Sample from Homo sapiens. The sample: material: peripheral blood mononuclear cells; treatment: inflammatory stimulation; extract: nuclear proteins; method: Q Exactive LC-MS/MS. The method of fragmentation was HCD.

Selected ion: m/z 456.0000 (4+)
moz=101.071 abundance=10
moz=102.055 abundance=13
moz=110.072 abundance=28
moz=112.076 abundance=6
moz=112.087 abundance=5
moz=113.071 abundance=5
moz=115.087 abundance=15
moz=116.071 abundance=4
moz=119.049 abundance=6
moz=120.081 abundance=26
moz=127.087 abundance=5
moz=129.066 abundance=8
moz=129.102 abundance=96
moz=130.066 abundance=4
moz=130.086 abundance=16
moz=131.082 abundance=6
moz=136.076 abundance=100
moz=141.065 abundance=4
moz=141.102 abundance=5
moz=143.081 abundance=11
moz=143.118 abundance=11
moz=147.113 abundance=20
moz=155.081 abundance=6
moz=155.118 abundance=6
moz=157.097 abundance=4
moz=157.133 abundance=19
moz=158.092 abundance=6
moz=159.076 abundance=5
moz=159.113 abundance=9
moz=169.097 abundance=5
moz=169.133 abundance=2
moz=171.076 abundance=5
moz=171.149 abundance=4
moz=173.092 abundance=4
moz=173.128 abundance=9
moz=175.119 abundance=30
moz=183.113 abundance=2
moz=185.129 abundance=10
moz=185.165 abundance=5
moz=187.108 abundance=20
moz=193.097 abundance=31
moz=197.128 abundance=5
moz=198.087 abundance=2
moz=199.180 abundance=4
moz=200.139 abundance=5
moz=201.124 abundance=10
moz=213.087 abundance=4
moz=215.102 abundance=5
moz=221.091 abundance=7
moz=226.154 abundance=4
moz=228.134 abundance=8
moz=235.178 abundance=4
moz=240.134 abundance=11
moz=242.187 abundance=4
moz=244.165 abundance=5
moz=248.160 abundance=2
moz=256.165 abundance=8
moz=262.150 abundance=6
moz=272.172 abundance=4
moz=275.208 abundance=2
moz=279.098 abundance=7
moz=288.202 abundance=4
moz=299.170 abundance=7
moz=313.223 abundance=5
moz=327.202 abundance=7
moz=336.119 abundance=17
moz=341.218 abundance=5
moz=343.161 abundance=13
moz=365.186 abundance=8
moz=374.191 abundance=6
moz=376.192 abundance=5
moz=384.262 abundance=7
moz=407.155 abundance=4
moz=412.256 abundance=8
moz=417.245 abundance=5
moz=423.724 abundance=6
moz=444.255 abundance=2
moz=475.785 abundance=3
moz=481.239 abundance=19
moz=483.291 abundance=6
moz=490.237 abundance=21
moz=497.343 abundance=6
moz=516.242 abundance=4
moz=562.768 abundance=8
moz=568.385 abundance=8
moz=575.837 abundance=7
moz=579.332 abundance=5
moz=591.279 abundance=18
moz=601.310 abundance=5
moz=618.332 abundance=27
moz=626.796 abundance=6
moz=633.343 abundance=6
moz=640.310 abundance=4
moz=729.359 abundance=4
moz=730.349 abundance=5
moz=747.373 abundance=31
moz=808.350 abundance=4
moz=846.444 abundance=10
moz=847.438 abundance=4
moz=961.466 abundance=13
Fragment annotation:
- y1 +R, 175.119
- y2 +S, 262.150
- y3 +N, 376.192
- y4 +N, 490.237
- y5 +K, 618.332
- y6 +E, 747.373
- y6++, 374.191
- y7 +V, 846.444
- y7++, 423.724
- y8 +D, 961.466
- y8++, 481.239
- y9++ +Y, 562.768
- y10++ +G, 591.279
- b2++ +KK, 129.102
- y1-NH3, 158.092
- y5-NH3, 601.310
- y6-H2O, 729.359
- y6-NH3, 730.349
- y6-H2O++, 365.186
- int AG-CO, 101.071
- int AA-CO, 115.087
- int AG, 129.066
- int AA, 143.081
- int AL-CO, 157.133
- int AL, 185.129
- int DV-CO, 187.108
- int GY-CO, 193.097
- int KA, 200.139
- int DV, 215.102
- int GY, 221.091
- int ALA, 256.165
- int YD, 279.098
- int KAL, 313.223
- int ALAA, 327.202
- int GYD, 336.119
- int KALA, 384.262
- immonium E, 102.055
- immonium R-NH3, 112.087
- immonium Y, 136.076
Rank 1: KKALAAGGYDVEKNNSR, probable, 90%
Mods: none
Elemental formula: C77H129N25O26
Theoretical neutral mass: 1819.9541 Da
Error: +9.2 ppm
Backbone bonds with an ion: 11 of 16
Protein: Histone H1.5 (H1-5, P16401)
Position in protein: 66-82
Taxon: Homo sapiens
Residues whose order the peaks leave open: A3-G7